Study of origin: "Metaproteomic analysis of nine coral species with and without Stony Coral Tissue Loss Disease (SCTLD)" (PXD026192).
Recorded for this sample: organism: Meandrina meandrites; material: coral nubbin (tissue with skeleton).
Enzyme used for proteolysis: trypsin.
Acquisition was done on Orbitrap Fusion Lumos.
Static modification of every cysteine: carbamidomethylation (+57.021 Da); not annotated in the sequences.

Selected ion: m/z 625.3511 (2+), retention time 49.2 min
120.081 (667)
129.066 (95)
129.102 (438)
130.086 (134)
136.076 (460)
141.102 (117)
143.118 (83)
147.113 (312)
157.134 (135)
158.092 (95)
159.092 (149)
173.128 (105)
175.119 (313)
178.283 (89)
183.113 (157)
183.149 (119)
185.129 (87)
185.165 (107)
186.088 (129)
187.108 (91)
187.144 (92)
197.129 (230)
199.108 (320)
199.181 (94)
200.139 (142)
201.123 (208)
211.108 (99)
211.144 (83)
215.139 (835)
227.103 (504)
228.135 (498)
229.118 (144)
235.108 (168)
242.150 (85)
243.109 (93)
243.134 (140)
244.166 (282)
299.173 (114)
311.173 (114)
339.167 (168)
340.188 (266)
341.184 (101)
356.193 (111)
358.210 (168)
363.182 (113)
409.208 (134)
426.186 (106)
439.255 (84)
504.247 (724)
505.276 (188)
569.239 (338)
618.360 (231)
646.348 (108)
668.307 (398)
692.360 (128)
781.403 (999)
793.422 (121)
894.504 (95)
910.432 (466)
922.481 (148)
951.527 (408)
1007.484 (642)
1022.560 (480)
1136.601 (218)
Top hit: INAGLYIFNPK (confidence 99%)
PTMs: none; Molecular formula: C60H92N14O15; Calculated monoisotopic mass: 1248.6867 Da; Order taken from the database: L5-Y6
Peaks accounted for:
m/z 120.081: imm F
m/z 129.102: y1-H2O
m/z 130.086: y1-NH3
m/z 136.076: imm Y
m/z 147.113: y1
m/z 200.139: a2
m/z 211.108: b2-NH3
m/z 228.135: b2
m/z 242.150: int. AGL
m/z 243.109: int. NAG
m/z 244.166: y2
m/z 299.173: b3
m/z 339.167: b4-NH3
m/z 341.184: y3-NH3
m/z 356.193: b4
m/z 358.210: y3
m/z 505.276: y4
m/z 618.360: y5
m/z 894.504: y7
m/z 951.527: y8
m/z 1022.560: y9
m/z 1136.601: y10